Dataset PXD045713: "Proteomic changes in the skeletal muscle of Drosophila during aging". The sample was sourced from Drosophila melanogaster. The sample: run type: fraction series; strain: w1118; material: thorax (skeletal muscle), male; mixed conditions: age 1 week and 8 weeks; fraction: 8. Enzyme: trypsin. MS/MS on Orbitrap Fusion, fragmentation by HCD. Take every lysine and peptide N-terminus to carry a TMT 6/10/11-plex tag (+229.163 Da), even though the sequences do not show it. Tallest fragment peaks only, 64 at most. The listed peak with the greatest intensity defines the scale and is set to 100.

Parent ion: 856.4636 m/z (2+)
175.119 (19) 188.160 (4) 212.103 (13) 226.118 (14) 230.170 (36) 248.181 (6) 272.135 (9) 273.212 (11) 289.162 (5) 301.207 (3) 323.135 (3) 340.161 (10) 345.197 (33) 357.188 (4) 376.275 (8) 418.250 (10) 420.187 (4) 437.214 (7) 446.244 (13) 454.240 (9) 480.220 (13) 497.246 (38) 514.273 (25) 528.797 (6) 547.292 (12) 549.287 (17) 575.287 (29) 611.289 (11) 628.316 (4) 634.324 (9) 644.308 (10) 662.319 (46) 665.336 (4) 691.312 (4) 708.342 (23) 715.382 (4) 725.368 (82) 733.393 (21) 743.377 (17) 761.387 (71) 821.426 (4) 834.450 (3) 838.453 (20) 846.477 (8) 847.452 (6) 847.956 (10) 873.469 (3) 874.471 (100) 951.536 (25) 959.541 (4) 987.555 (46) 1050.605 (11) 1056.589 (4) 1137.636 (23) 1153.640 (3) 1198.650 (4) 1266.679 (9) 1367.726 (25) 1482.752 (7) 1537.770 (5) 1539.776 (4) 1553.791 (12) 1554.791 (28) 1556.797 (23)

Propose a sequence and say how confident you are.
DTESVLIPNPQNR, 0.99

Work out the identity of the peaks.
175.119: y1
212.103: int(PN)
226.118: int(PQ)
230.170: intact tag
272.135: y2-NH3
289.162: y2
340.161: int(NPQ)
345.197: b1
418.250: a2
437.214: int(PNPQ)
446.244: b2
497.246: y4-NH3
514.273: y4
547.292: a3
575.287: b3
611.289: y5-NH3
628.316: y5
634.324: a4
644.308: b4-H2O
662.319: b4
708.342: y6-NH3
725.368: y6
733.393: a5
743.377: b5-H2O
761.387: b5
821.426: y7-NH3
838.453: y7
846.477: a6
847.452: p-H2O(2+)
847.956: p-NH3(2+)
874.471: b6
951.536: y8
987.555: b7
1050.605: y9
1137.636: y10
1198.650: b9
1266.679: y11
1367.726: y12

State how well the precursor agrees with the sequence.
The error is +1.3 ppm, given a calculated m/z of 856.4625.

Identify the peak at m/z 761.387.
You are looking at b5 at m/z 761.387, which corresponds to the first 5 residues (DTESV), charge 1+.